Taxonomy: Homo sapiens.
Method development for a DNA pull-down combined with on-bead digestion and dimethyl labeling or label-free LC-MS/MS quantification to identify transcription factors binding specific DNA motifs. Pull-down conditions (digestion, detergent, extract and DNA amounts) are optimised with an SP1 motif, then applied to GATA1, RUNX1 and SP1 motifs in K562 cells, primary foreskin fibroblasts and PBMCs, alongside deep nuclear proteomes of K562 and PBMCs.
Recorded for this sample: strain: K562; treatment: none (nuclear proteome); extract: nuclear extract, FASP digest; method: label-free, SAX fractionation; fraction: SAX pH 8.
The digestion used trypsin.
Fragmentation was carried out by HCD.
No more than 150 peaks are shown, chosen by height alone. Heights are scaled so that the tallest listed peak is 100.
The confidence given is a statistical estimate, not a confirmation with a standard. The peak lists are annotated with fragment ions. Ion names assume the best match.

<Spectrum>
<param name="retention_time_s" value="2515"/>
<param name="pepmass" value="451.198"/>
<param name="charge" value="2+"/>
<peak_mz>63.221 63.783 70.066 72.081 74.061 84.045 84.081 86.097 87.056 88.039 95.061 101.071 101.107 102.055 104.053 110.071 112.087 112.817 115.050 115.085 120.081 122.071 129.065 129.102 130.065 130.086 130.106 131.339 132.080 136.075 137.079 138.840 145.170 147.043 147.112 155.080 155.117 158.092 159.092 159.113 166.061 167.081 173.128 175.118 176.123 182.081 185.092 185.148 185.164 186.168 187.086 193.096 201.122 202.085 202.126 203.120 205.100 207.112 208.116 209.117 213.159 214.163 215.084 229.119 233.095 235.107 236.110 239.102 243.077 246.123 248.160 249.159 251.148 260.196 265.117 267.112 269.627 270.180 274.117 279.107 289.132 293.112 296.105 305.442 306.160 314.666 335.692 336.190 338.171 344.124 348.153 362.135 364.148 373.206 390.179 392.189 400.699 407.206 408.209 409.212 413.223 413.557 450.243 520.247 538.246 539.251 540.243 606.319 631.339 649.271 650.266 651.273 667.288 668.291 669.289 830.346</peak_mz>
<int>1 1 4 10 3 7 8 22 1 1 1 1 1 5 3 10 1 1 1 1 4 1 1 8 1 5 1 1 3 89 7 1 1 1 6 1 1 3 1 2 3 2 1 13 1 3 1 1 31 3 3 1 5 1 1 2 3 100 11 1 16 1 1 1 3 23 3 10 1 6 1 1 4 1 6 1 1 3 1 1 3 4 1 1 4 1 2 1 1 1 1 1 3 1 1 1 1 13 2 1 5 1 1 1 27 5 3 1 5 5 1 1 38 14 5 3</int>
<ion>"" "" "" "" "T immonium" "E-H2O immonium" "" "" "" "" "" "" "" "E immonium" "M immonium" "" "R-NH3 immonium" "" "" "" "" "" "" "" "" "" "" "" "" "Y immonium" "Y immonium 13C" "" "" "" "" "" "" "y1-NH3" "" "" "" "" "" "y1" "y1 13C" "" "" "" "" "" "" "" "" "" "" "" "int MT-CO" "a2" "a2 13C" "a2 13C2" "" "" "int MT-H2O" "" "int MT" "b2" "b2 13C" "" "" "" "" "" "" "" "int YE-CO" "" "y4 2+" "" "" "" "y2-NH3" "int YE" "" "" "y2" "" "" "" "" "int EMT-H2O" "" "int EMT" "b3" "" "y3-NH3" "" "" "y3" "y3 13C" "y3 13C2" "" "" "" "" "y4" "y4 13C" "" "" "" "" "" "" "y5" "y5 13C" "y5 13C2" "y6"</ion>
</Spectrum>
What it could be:
1. AYEMTMR - 99%
PTMs: none
Chemical formula: C37H60N10O12S2
Bonds covered: 6 of 6
Protein match: Rhombotin-2 (LMO2, P25791)
Residues the ladder does not order: none